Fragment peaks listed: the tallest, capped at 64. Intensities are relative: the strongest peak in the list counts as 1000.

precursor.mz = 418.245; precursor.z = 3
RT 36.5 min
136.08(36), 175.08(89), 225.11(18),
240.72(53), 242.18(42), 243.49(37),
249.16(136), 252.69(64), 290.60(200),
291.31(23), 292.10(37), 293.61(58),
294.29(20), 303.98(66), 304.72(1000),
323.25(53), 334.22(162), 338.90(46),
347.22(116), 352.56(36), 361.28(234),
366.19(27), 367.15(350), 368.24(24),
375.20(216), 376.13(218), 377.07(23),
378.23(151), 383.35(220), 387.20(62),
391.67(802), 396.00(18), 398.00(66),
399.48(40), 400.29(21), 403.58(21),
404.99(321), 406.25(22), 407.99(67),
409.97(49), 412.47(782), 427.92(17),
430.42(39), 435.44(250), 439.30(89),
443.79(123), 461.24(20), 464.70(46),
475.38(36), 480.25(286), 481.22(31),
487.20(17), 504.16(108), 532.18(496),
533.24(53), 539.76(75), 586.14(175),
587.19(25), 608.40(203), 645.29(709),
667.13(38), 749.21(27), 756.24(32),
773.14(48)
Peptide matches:
* [TMT6plex]-HLQIDIER (confident, 99%)
Modified residues: a TMT 6/10/11-plex tag on the N-terminus
Formula: C52[13C]4H94N15[15N]O16
Theoretical neutral mass: 1251.7138 Da
Explained intensity: 53%
Bonds covered: 6 of 7
Taxon: Mus musculus
Observed mass: 1251.713 Da
Residues whose order the peaks leave open: D5-I6
Fragment matches:
| m/z | ion |
|---|---|
| 175.08 | y1 |
| 304.72 | b3++ |
| 323.25 | y5++ |
| 361.28 | b4++ |
| 367.15 | b1 |
| 368.24 | b1 iso1 |
| 378.23 | y6-H2O++ |
| 387.20 | y6++ |
| 412.47 | precursor-H2O+++ |
| 443.79 | y7++ |
| 475.38 | b6++ |
| 480.25 | b2 |
| 481.22 | b2 iso1 |
| 532.18 | y4 |
| 533.24 | y4 iso1 |
| 539.76 | b7++ |
| 608.40 | b3 |
| 645.29 | y5 |

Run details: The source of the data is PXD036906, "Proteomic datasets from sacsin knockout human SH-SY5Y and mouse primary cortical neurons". This one is from Mus musculus. The enzyme used for digestion was trypsin. For these spectra the fragmentation method was CID. Fragment m/z values are accurate only to about 0.5.